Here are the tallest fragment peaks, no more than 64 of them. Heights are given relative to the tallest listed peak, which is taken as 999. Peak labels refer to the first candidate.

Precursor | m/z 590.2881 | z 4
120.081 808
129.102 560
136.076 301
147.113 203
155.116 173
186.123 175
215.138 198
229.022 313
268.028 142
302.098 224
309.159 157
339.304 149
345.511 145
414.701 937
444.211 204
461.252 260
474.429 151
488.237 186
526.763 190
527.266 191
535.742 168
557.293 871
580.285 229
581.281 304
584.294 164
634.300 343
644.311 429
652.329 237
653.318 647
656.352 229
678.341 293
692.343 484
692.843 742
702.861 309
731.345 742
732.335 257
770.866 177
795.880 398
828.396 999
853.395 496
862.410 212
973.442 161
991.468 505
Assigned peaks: {"120.081": "Imm-F", "309.159": "y_6(2+)", "414.701": "y_9(2+)", "488.237": "y_10(2+)", "526.763": "b_10(2+)", "527.266": "b_10(2+) M+1", "581.281": "b_17(3+)", "692.343": "b_13(2+)", "692.843": "b_13(2+) M+1", "731.345": "y_8", "828.396": "y_9", "862.410": "b_17-18(2+)"}
Top hit: TDHGADIVSRPPHFPGGPNSGSR
ID confidence: 60%

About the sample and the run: Sample origin: Homo sapiens. Conditions of this sample: material: frontal cortex; clinical group: Alzheimer's disease. The enzyme used for digestion was trypsin. Fragmentation: HCD; instrument: Orbitrap Eclipse.